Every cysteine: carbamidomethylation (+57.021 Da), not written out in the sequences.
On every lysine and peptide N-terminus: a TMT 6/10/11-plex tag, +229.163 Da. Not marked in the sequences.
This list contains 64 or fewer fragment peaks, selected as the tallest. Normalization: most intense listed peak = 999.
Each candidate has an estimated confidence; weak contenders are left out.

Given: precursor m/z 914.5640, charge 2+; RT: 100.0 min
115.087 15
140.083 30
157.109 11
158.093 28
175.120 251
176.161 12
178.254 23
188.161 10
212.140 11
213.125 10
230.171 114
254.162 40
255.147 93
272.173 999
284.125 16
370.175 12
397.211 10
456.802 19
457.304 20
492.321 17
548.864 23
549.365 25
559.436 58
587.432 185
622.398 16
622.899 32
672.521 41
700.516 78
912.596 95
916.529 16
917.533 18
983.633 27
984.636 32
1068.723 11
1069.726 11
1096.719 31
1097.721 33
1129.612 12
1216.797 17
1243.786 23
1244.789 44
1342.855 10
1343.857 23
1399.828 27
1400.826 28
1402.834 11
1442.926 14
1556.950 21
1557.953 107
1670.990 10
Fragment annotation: y1 +R at 175.120, y2 +P at 272.173, y8 at 916.529, b1 +K at 587.432, b2 +L at 700.516, b4 +PD at 912.596, b5 +A at 983.633, b6 +L at 1096.719, b6^2+ at 548.864, b7 +F at 1243.786, b7^2+ at 622.398, b8 +V at 1342.855, b10 +VD at 1556.950, y1-H2O at 157.109, y1-NH3 at 158.093, y2-H2O at 254.162, y2-NH3 at 255.147, y3-NH3 at 370.175, a1 at 559.436, a2 at 672.521, a6 at 1068.723, internal PDA at 284.125, internal LPDA at 397.211, tag ion at 230.171, b6^2+ 13C at 549.365, y8 13C at 917.533, b5 13C at 984.636, a6 13C at 1069.726, b6 13C at 1097.721
Assignment: KLPDALFVVDPR
Probability correct: 0.99
Share of listed intensity explained: 83%; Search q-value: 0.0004; Source protein: Small ribosomal subunit protein uS2 (rpsB, B8FRG5); Location: 156-167; Measured neutral mass: 1827.113 Da

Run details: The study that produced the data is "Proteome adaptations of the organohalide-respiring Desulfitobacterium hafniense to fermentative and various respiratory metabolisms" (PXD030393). The sample material stems from Desulfitobacterium hafniense DCB-2. The sample: strain: DCB-2; material: cells; extract: OFF-Gel peptide fraction; fraction: 07. Digest: trypsin. For these measurements the instrument was Orbitrap Fusion Lumos and fragmentation was done by HCD.